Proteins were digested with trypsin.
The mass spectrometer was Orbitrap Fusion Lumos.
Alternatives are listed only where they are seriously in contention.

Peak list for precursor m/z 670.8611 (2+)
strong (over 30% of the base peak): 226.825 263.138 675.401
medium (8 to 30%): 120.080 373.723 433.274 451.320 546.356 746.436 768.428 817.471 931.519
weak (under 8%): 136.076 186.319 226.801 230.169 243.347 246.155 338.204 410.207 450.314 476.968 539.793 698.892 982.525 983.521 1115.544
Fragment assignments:
120.080 → imm. F
263.138 → y2
410.207 → y3
433.274 → b2
546.356 → b3
675.401 → b4
746.436 → b5
817.471 → b6
931.519 → b7
Top candidate: [TMTpro]-AGIEAANFPF (very high, 99%)
Modified residues: a TMTpro tag on the N-terminus | Share of listed intensity explained: 46% | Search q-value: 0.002 | Cleavage: one end was not made by the enzyme